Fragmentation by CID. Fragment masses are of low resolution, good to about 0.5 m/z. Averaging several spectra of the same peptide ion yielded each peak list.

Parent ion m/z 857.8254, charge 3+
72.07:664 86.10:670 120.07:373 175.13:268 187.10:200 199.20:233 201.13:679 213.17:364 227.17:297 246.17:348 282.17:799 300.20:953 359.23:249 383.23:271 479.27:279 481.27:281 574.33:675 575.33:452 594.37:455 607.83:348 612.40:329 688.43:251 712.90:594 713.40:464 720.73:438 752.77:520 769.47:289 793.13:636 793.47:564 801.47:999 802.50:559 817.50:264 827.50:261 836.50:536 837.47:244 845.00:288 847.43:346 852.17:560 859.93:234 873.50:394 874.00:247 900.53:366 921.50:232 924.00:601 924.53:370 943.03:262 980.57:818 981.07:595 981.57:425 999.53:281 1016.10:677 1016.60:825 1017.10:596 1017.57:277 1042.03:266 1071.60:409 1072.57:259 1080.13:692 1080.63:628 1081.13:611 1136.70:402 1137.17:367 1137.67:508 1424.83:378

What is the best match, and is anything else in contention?
1. LSVLQALTAHLPLGQEVNLSQLAR: 99%

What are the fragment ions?
y7 (801.47), b3 (300.20), y18 2+ (980.57), b3-H2O (282.17), y20 2+ (1080.13), b2 (201.13), y19 2+ (1016.10), y5 (574.33), immonium L/I (86.10), immonium V (72.07), y17 2+ (924.00), y13 2+ (712.90), prec-H2O 3+ (852.17), y7 M+1 (802.50), b16 2+ (836.50), b6-H2O (594.37), y20 3+ (720.73), y21 2+ (1136.70), y16 2+ (873.50), y13 (1424.83), y8 (900.53), y2 (246.17), b6 (612.40), y14 2+ (769.47), b19 2+ (999.53), y1 (175.13), b18 2+ (943.03), b16-H2O 2+ (827.50), y3 (359.23)

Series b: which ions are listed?
b2, b3, b6, b16, b18 and b19.

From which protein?
Peroxisomal ATPase PEX6 (Pex6, P54777), residues 602 to 625.

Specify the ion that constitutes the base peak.
What appears at m/z 801.47 is y7, namely the last 7 residues (NLSQLAR), charge 1+.

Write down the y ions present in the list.
y1, y2, y3, y5, y7, y8, y13, y14, y16, y17, y18, y19, y20 and y21.